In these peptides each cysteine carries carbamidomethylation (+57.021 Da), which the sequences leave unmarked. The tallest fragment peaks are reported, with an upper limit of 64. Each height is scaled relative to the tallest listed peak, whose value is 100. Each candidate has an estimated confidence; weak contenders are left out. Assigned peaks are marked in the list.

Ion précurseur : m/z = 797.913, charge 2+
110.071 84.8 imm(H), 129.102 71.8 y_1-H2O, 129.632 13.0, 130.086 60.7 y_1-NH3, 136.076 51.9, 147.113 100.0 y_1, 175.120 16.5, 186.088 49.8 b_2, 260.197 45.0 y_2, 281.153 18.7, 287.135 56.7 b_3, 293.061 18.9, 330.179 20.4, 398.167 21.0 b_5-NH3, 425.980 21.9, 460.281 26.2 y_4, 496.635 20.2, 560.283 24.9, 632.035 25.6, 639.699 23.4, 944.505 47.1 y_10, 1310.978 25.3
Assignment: ANTAGVHGAALGDAEIK (90%)
Chemical formula: C67H111N21O24; Calculated monoisotopic mass: 1593.8111 Da; Matched intensity: 67%; Bond coverage: 6 of 16; Precursor neutral mass: 1593.811 Da; Order taken from the database: A1-N2, A4-H7, G8-D13, A14-E15

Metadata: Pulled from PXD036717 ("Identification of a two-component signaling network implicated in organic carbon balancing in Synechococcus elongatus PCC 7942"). Derived from Synechococcus elongatus PCC 7942 = FACHB-805. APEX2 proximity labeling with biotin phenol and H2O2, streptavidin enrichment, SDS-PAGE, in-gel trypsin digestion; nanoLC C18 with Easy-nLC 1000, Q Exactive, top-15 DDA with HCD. Sample conditions: strain: PCC 7942; material: cells; genotype: sucrose export strain (CscB-SPS); extract: streptavidin-enriched biotinylated proteins; comparison: NblS-APEX2 bait versus parent strain without fusion. Protein digestion was performed with trypsin. What were the spectra measured on? Q Exactive. These are deconvoluted peaks, so an ion of higher charge, the precursor included, can appear at its 1+ m/z.